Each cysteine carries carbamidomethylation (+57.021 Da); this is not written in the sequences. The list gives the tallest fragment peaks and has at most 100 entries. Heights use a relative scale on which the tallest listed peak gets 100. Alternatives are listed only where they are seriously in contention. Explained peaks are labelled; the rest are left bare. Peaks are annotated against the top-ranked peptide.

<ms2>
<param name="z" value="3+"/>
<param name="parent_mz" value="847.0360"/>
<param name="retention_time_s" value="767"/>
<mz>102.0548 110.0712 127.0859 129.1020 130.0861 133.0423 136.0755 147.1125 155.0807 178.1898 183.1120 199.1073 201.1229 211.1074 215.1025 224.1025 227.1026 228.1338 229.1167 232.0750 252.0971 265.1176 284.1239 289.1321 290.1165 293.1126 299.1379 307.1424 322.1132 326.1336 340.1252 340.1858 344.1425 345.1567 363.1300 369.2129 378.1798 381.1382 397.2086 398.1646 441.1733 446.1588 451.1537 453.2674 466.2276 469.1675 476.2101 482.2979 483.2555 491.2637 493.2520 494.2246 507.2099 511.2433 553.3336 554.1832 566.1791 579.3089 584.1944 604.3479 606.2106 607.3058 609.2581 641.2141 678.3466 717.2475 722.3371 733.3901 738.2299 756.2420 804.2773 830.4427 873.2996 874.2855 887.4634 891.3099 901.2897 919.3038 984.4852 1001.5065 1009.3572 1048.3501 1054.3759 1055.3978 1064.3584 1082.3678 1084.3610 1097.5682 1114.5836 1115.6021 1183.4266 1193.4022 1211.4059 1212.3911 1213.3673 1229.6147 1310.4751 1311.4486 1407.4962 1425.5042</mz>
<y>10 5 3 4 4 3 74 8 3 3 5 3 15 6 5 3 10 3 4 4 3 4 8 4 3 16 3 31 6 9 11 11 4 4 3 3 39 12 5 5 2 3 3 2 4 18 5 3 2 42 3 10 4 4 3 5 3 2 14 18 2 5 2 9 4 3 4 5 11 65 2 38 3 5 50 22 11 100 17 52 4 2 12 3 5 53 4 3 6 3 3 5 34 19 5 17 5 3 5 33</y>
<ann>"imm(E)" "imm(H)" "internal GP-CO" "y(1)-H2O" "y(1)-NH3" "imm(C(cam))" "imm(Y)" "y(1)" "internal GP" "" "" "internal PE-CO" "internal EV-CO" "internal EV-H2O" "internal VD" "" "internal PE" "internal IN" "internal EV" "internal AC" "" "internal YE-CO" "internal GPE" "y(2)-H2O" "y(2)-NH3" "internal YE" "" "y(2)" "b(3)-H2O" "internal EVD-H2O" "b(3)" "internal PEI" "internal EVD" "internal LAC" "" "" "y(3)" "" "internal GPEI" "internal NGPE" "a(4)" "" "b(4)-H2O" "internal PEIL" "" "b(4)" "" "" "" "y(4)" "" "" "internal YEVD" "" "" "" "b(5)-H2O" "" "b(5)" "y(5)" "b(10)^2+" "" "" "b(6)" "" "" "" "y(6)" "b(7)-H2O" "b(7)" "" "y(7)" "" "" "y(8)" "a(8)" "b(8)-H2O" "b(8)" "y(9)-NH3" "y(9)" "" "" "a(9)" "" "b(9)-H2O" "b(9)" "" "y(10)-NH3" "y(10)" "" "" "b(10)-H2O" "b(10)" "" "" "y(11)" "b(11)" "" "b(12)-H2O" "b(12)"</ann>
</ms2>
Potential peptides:
#1 DSHEDGDYYEVDINGPEILACK - 0.99
Theoretical neutral mass: 2538.0857 Da; Error: +0.2 ppm; Explained intensity: 86%; Bond coverage: 19 of 21

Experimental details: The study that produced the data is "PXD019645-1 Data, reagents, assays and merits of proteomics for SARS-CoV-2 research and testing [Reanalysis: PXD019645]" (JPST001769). Cleavage enzyme: trypsin. The mass spectrometer was Orbitrap Fusion Lumos.